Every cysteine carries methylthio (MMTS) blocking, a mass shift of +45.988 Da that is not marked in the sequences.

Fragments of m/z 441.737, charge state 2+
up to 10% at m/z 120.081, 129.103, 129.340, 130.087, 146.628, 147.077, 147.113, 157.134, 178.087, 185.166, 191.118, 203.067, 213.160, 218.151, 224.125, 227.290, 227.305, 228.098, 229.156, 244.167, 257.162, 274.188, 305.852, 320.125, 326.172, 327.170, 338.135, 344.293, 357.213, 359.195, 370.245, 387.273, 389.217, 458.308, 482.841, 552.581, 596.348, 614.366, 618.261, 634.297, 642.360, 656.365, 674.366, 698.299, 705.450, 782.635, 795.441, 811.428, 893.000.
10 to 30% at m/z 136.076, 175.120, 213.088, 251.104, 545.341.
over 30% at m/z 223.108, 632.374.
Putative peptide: SYSSALVR
Confidence: near certain, 99%
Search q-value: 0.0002
Observed mass: 881.459 Da
Residues whose order the peaks leave open: none
Fragment assignments:
175.120: y1+ +R
274.188: y2+ +V
387.273: y3+ +L
458.308: y4+ +A
545.341: y5+ +S
632.374: y6+ +S
795.441: y7+ +Y
251.104: b2+ +SY
338.135: b3+ +S
257.162: y2-NH3+
370.245: y3-NH3+
614.366: y6-H2O+
389.217: y7-H2O++
320.125: b3-H2O+
223.108: a2+
185.166: internal-LV-CO
213.160: internal-LV
359.195: internal-SSAL
136.076: Imm-Y

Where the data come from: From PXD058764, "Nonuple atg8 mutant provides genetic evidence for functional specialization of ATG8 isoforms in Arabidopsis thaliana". The sample comes from Arabidopsis thaliana. Sample details: strain: Col-0; material: seedlings, 7-day-old; extract: streptavidin pull-down of biotinylated proteins, on-bead trypsin digest. Proteins were digested with trypsin. Instrument and fragmentation method: Orbitrap Exploris 480, HCD.